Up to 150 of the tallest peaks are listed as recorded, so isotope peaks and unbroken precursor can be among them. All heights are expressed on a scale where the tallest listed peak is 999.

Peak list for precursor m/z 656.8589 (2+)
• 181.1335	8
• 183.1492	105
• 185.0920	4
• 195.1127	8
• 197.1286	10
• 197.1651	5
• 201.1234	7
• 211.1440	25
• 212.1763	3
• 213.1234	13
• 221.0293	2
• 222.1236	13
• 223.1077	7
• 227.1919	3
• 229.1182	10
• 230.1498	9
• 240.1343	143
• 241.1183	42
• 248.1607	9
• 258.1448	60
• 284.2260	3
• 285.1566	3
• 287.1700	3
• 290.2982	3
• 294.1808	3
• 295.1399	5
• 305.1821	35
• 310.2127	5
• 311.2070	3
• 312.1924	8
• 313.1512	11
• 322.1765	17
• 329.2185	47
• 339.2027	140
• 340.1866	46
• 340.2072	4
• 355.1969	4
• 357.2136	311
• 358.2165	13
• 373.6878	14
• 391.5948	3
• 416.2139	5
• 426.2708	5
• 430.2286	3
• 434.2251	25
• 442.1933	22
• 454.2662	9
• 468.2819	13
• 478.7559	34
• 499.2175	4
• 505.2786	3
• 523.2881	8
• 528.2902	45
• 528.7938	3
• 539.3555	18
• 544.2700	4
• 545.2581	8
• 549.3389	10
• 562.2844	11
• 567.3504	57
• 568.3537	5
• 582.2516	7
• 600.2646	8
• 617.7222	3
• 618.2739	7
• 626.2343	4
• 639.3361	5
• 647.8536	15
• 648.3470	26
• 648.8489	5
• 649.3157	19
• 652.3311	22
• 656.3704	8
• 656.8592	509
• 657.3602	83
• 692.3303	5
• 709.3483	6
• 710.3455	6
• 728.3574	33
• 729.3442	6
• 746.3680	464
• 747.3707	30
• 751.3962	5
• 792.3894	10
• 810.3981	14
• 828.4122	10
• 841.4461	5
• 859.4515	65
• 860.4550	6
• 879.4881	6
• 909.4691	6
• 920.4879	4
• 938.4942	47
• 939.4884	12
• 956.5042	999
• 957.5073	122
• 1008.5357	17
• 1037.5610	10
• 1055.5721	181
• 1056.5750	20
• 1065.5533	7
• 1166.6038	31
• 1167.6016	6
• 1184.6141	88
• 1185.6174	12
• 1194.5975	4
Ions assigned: 183.1492 = PL-CO internal | 185.0920 = PS internal | 197.1286 = VP internal | 201.1234 = EV-CO internal | 211.1440 = PL internal | 229.1182 = EV internal | 230.1498 = a2 | 240.1343 = b2-H2O | 241.1183 = b2-NH3 | 248.1607 = y2 | 258.1448 = b2 | 287.1700 = y3-H2O | 295.1399 = PSQ-H2O internal | 305.1821 = y3 | 310.2127 = VPL internal | 313.1512 = PSQ internal | 329.2185 = a3 | 339.2027 = b3-H2O | 340.1866 = b3-NH3 | 340.2072 = b3-H2O M+1 | 357.2136 = b3 | 358.2165 = b3 M+1 | 373.6878 = y7^2+ | 416.2139 = y4-H2O | 426.2708 = a4 | 430.2286 = y8^2+ | 434.2251 = y4 | 442.1933 = PSQE internal | 454.2662 = b4 | 478.7559 = y9^2+ | 499.2175 = PSQEG internal | 523.2881 = PLPSQ internal | 528.2902 = y10^2+ | 528.7938 = y10^2+ M+1 | 539.3555 = a5 | 544.2700 = y5-H2O | 545.2581 = y5-NH3 | 549.3389 = b5-H2O | 562.2844 = y5 | 567.3504 = b5 | 568.3537 = b5 M+1 | 600.2646 = PSQEGT internal | 647.8536 = precursor-H2O^2+ | 648.3470 = precursor-NH3^2+ | 648.8489 = precursor-NH3^2+ M+1 | 649.3157 = y6 | 652.3311 = PLPSQE internal | 656.8592 = precursor^2+ | 657.3602 = precursor^2+ M+1 | 728.3574 = y7-H2O | 729.3442 = y7-NH3 | 746.3680 = y7 | 747.3707 = y7 M+1 | 841.4461 = y8-H2O | 859.4515 = y8 | 860.4550 = y8 M+1 | 879.4881 = b8 | 938.4942 = y9-H2O | 956.5042 = y9 | 957.5073 = y9 M+1 | 1008.5357 = b9 | 1037.5610 = y10-H2O | 1055.5721 = y10 | 1056.5750 = y10 M+1 | 1065.5533 = b10 | 1166.6038 = b11 | 1167.6016 = b11 M+1 | 1184.6141 = y11 | 1185.6174 = y11 M+1
Top candidate: KEVPLPSQEGTK (confidence 0.99)
Mods: none
Formula: C57H97N15O20
Monoisotopic mass: 1311.7034 Da
Share of listed intensity explained: 95%
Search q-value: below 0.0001
Protein: NADH-ubiquinone oxidoreductase-like protein (CTHT_0046020, G0S9I6)
Protein positions: 63-74
Precursor neutral mass: 1311.703 Da

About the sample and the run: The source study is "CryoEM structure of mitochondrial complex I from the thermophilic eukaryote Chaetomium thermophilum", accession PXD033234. This one is from Thermochaetoides thermophila. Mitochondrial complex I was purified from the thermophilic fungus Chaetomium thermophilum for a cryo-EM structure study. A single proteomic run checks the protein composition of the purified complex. Protease used: trypsin. Acquisition details: instrument Orbitrap Fusion Lumos, fragmentation HCD.